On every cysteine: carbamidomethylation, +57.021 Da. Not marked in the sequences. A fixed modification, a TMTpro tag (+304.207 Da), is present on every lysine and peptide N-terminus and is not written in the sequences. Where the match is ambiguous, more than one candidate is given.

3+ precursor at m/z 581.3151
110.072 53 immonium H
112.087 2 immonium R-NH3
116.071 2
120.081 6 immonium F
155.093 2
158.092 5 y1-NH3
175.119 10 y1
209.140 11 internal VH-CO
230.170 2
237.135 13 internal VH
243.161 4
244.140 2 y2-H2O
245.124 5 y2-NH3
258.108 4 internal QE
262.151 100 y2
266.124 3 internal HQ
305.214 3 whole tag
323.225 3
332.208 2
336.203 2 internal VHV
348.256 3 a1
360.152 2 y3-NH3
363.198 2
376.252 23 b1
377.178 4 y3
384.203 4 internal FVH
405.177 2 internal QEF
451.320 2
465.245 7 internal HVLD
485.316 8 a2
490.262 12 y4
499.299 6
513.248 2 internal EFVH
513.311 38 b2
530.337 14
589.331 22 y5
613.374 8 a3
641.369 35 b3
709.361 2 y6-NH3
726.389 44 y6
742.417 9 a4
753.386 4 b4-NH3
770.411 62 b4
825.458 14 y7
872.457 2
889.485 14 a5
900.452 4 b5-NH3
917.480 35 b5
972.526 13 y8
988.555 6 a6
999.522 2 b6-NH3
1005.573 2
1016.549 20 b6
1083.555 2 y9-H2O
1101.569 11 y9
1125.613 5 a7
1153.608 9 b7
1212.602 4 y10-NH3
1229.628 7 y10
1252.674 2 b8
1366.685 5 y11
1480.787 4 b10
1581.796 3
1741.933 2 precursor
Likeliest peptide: AHQEFVHVLDSR (prob. 0.99)
Elemental formula: C71[13C]7H121N21[15N]2O22 | Calculated mass: 1740.9232 Da | Error: +0.2 ppm | Protein: Endothelin-converting enzyme 2 isoform X1 (ECE2, A0A9F2RB22) | Location: 369-380 | Precursor neutral mass: 1740.923 Da

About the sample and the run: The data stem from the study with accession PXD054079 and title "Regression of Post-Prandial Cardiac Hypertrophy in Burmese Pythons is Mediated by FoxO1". Sample: Python bivittatus. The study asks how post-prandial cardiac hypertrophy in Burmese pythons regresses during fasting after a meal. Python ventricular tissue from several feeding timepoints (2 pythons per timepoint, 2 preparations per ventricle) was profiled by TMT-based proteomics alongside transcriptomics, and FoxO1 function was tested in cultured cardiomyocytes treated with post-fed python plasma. Experimental condition: material: heart ventricle tissue; mixed: pooled feeding timepoints (TMT multiplex). Peptides were produced with trypsin as the protease. The data come from Q Exactive HF-X. Note that fragments of known charge are reported as if singly charged.